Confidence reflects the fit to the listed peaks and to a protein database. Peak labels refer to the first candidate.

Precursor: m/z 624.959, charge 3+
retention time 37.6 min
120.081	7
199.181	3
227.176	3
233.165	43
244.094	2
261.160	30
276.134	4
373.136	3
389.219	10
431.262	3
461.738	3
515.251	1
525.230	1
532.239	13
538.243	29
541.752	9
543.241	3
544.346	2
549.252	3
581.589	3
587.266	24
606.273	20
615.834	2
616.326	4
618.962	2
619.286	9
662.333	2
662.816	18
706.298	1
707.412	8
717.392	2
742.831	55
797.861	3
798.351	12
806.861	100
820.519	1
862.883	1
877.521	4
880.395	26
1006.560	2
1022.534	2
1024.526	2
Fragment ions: y7^2+ (461.74), y8^2+ +C[+57.0215] (541.75), y9^2+ +E (606.27), y10^2+ +I (662.82), y11^2+ +C[+57.0215] (742.83), y12^2+ +Q (806.86), y12^3+ (538.24), y13^2+ +F (880.40), y13^3+ (587.27), b2 +IF (261.16), b3 +Q (389.22), b4 +C[+57.0215] (549.25), b5 +I (662.33), y12-H2O^2+ (797.86), y12-NH3^2+ (798.35), a2 (233.17), p-H2O^3+ (618.96), p-NH3^3+ (619.29), internal-FQ (276.13), F immonium (120.08)
Possible identities:
  IFQC[+57.0215]IEC[+57.0215]GRNFSWR [secure, 99%]
Formula: C82H121N25O22S2
Calculated monoisotopic mass: 1871.8559 Da
Explained intensity: 86%
Measured neutral mass: 1871.855 Da
Residues the ladder does not order: G8-R14

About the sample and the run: Experimental condition: run type: standard. Precursor fragmentation: HCD. The peptides are synthetic standards.